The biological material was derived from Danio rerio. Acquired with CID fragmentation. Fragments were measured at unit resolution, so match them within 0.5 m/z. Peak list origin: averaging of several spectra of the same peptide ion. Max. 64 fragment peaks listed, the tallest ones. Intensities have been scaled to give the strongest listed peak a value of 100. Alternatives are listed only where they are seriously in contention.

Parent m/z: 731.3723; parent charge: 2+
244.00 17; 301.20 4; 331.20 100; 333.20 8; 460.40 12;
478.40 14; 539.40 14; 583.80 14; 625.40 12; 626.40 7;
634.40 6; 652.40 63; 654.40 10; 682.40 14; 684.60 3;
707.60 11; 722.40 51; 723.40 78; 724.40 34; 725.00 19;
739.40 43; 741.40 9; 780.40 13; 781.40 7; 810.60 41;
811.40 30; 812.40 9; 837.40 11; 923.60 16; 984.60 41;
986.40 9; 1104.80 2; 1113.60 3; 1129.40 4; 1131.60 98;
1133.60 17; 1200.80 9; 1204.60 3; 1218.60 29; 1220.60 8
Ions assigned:
y3: 331.20
y4: 478.40
y5: 625.40
y6: 682.40
y7: 739.40
y8: 810.60
y9: 923.60
y11^2+: 583.80
b5: 539.40
b6: 652.40
b7: 723.40
b8: 780.40
b9: 837.40
b10: 984.60
b11: 1131.60
b12: 1218.60
y4-H2O: 460.40
b6-H2O: 634.40
b11-H2O: 1113.60
p-H2O^2+: 722.40
b7 13C: 724.40
b8 13C: 781.40
Peptide: Q[Gln->pyro-Glu]AIDQIAGGFFSPK
Probability: 99%
Mods: cyclisation to pyroglutamate on Q1
Calculated mass: 1460.7300 Da
Intensity explained: 80%
Cleavages seen: 9 of 13
Order taken from the database: Q1-I3, D4-Q5, P13-K14